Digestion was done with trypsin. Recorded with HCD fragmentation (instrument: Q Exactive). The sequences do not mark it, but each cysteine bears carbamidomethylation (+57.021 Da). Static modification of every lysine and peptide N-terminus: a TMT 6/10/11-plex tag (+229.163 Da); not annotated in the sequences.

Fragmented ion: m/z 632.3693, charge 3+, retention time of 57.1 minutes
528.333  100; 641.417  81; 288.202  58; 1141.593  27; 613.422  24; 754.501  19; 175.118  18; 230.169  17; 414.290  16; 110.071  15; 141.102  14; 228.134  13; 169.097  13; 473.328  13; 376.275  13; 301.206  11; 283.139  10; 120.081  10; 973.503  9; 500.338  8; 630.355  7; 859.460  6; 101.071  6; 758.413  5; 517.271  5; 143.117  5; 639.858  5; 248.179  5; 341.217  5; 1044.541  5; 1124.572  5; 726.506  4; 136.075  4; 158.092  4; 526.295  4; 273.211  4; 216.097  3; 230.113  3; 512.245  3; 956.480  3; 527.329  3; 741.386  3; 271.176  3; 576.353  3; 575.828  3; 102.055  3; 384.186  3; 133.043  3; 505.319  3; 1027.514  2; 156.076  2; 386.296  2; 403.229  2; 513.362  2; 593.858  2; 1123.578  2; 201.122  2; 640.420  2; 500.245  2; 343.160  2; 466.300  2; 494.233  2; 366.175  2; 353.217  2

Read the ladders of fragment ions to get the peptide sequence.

With a charge of 3+, the precursor at m/z 632.3693 amounts to 1894.086 Da as a neutral molecule.

y-ion ladder, read starting at the C-terminus, from H2O plus a proton (19.018):
y1 175.118: +156.100 = R
y2 288.202: +113.084 = L/I
y3 403.229: +115.027 = D
y4 517.271: +114.042 = N
y5 630.355: +113.084 = L/I
y6 758.413: +128.058 = Q
y7 859.460: +101.047 = T
y8 973.503: +114.043 = N
y9 1044.541: +71.038 = A
y10 1141.593: +97.052 = P
Subtract the last y ion from the whole peptide (MH+): 753.50 = residues left unassigned

From the N-terminus, the b series, with one proton (1.007) as its origin:
b1 301.206: +300.199 = A with the terminal +229.16
b2 414.290: +113.084 = L/I
b3 528.333: +114.043 = N
b4 641.417: +113.084 = L/I
b5 754.501: +113.084 = L/I

Matched to ALNLLPANTQINDIR, 1894.084 Da calc. Note that the steps do not separate L from I.

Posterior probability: 99%
What each peak is: 101.071 (immonium Q); 141.102 (int PA-CO); 158.092 (y1-NH3); 169.097 (int PA); 175.118 (y1); 216.097 (int NT); 228.134 (int LN); 230.113 (int TQ); 230.169 (intact tag); 271.176 (y2-NH3); 273.211 (a1); 283.139 (int PAN); 288.202 (y2); 301.206 (b1); 341.217 (int LNL); 343.160 (int IND); 384.186 (int PANT); 386.296 (a2); 403.229 (y3); 414.290 (b2); 500.245 (y4-NH3); 500.338 (a3); 512.245 (int PANTQ); 517.271 (y4); 528.333 (b3); 613.422 (a4); 630.355 (y5); 641.417 (b4); 726.506 (a5); 741.386 (y6-NH3); 754.501 (b5); 758.413 (y6); 859.460 (y7); 956.480 (y8-NH3); 973.503 (y8); 1027.514 (y9-NH3); 1044.541 (y9); 1123.578 (y10-H2O); 1124.572 (y10-NH3); 1141.593 (y10)